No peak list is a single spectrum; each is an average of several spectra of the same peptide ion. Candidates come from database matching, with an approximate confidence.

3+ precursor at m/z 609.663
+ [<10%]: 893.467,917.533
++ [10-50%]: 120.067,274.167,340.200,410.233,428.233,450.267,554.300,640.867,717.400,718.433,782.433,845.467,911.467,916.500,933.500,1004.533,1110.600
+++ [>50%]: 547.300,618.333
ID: AAATLGSPLEAQVAPGFAR (good, 90%)
Theoretical neutral mass: 1825.9686 Da | Share of listed intensity explained: 69% | Backbone bonds with an ion: 6 of 18 | Protein: Brain-enriched guanylate kinase-associated protein (Begain, O88881) | Order taken from the database: A1-L9, P15-R19
Assigned peaks: 410.233 b5-H2O; 547.300 y5; 554.300 b7-H2O; 618.333 y6; 717.400 y7; 782.433 b9; 845.467 y8; 893.467 b10-H2O; 911.467 b10; 916.500 y9; 1110.600 b12

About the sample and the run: The sample material stems from Rattus norvegicus. Fragmentation | CID.